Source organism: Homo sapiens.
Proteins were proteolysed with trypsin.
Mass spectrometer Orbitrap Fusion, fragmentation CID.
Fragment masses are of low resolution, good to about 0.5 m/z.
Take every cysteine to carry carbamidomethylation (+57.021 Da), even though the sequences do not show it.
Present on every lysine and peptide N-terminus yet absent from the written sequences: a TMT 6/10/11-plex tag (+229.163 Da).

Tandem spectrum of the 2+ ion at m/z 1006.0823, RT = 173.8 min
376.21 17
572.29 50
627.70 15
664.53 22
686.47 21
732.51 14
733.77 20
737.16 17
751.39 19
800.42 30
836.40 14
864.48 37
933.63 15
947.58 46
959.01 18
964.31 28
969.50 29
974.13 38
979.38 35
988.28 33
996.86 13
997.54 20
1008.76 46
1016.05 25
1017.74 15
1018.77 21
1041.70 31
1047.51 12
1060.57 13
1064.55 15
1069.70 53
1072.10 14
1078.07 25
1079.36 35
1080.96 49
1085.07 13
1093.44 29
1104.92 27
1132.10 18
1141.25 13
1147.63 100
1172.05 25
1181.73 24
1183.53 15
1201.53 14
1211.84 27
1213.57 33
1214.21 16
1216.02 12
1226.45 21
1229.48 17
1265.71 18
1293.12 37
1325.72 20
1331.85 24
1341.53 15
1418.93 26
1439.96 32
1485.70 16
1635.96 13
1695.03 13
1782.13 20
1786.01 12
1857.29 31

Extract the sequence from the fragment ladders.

The precursor m/z of 1006.0823 at charge 2+ translates to a neutral mass of 2010.150 Da.

y ions, from the C-terminus, starting at water plus a proton (19.018):
y1 376.21: +357.19 = K(+229.16)
y3 572.29: +196.08 = a gap, perhaps P + V
y4 686.47: +114.18 = N
y5 800.42: +113.95 = N
y6 947.58: +147.16 = F
y7 1060.57: +112.99 = L/I
y8 1147.63: +87.06 = S
y10 1331.85: +184.22 = a gap, perhaps A + L/I, or P + S
y11 1418.93: +87.08 = S
y13 1695.03: +276.10 = a gap, perhaps E + F, or E + M(+15.99), or L/I + Y
How far from the last y ion to MH+? 316.13 = S with the terminal +229.16

b ladder as read from the N-terminus, with a proton (1.007) as the base:
b? 751.39: +750.38 = a stretch that the mass alone does not identify
b? 864.48: +113.09 = L/I
b? 1064.55: +200.07 = a gap, perhaps A + E, or L/I + S, or T + V
b? 1211.84: +147.29 = F
b? 1325.72: +113.88 = N
b? 1439.96: +114.24 = N
b? 1635.96: +196.00 = a gap, perhaps P + V
Difference between MH+ less water and the last b ion: 357.19 = K(+229.16)

b 751.39 plus y 1331.85 differs from the neutral mass plus two protons by 71.08 = A

Result: S[276.10 Da]SALSLFNN[196.00 Da]K, incomplete where a mass is shown. Each L may be isoleucine.

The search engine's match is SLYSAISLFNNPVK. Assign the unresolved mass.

276.10 = LY (calculated 276.147)
196.00 = PV (calculated 196.121)
Peptide mass: 2010.156 Da (calculated).

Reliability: 99%
Annotation: 376.21 (y1), 572.29 (y3), 686.47 (y4), 800.42 (y5), 947.58 (y6), 1060.57 (y7), 1147.63 (y8), 1331.85 (y10), 1418.93 (y11), 1695.03 (y13), 751.39 (b5), 864.48 (b6), 1064.55 (b8), 1211.84 (b9), 1325.72 (b10), 1439.96 (b11), 1635.96 (b13), 933.63 (b7-H2O), 836.40 (a6)